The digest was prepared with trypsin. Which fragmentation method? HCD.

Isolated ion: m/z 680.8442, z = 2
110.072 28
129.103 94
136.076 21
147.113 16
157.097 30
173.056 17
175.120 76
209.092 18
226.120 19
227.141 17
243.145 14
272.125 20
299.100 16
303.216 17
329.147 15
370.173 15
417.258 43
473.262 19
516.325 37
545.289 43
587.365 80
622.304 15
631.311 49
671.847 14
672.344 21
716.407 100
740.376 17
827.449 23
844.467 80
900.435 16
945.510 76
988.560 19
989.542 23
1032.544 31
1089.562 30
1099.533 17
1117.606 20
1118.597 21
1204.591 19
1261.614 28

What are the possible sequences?
VGDGSTQEAVNKR [0.99]

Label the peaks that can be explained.
175.120 = y1; 303.216 = y2; 417.258 = y3; 516.325 = y4; 587.365 = y5; 716.407 = y6; 844.467 = y7; 945.510 = y8; 473.262 = y8++; 1032.544 = y9; 1089.562 = y10; 545.289 = y10++; 1204.591 = y11; 1261.614 = y12; 631.311 = y12++; 157.097 = b2; 272.125 = b3; 329.147 = b4; 827.449 = y7-NH3; 622.304 = y12-H2O++; 129.103 = a2; 671.847 = prec-H2O++; 173.056 = internal GD; 243.145 = internal NK; 672.344 = prec-H2O++ 13C

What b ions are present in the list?
b2, b3 and b4.